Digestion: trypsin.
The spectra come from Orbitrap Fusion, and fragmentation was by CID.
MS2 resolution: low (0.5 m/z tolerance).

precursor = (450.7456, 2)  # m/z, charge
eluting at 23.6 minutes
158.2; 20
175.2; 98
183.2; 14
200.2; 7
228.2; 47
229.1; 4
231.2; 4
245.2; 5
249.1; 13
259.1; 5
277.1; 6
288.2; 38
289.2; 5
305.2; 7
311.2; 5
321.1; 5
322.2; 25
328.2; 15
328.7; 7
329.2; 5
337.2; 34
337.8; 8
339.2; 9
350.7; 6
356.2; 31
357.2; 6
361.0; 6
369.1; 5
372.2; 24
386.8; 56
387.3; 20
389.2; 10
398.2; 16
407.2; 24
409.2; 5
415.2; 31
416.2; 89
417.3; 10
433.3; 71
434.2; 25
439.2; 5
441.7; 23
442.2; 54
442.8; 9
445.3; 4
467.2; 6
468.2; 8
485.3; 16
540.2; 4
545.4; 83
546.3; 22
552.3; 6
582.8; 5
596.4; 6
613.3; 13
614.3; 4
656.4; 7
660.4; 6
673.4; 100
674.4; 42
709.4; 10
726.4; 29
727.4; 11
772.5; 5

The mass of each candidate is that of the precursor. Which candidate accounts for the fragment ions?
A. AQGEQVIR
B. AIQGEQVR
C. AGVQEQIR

C - AGVQEQIR.

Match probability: 99%
Fragment assignments: 158.2 y1-NH3, 175.2 y1, 200.2 a3, 228.2 b3, 288.2 y2, 328.2 a4 or y5-H2O^2+, 337.2 y5^2+, 339.2 b4-NH3, 356.2 b4, 357.2 b4 iso1, 386.8 y6^2+, 398.2 y3-H2O, 415.2 y7^2+, 416.2 y3, 417.3 y3 iso1, 441.7 prec-H2O^2+, 467.2 b5-H2O, 468.2 b5-NH3, 485.3 b5, 545.4 y4, 546.3 y4 iso1, 596.4 b6-NH3, 613.3 b6, 614.3 b6 iso1, 656.4 y5-NH3, 673.4 y5, 674.4 y5 iso1, 709.4 b7-NH3, 726.4 b7, 727.4 b7 iso1, 772.5 y6